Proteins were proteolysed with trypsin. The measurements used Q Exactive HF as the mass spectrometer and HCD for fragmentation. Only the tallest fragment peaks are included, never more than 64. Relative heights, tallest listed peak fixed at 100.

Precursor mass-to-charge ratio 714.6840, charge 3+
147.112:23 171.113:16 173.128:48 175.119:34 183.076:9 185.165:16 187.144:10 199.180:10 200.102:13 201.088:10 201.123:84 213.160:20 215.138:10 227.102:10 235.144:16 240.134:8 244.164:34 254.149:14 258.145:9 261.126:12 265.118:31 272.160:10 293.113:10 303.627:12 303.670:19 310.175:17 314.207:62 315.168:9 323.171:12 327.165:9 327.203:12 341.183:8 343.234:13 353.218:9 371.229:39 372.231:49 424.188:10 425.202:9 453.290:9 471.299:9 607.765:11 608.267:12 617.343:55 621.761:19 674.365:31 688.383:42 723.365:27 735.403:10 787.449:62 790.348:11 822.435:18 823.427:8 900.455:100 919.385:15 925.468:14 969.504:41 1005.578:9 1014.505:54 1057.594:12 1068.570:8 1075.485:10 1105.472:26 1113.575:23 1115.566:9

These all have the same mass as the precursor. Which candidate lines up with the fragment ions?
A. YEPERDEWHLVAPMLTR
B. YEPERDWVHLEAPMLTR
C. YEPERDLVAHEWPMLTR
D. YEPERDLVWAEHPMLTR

Select A (YEPERDEWHLVAPMLTR).

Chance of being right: 99%
Assignments: 787.449 = y_7; 617.343 = y_5; 372.231 = y_3-NH3; 688.383 = y_6; 175.119 = y_1; 265.118 = a_2; 1105.472 = b_8; 621.761 = b_9^2; 919.385 = b_7; 925.468 = y_15^2; 790.348 = b_6; 293.113 = b_2
Further peaks fit a co-eluting peptide: LGSTVFVANLDYK, 2+, precursor 713.88. Ions: 147.112 = y_1; 171.113 = b_2; 258.145 = b_3; 310.175 = y_2; 425.202 = y_3; 723.365 = y_6; 822.435 = y_7; 969.504 = y_8; 1068.570 = y_9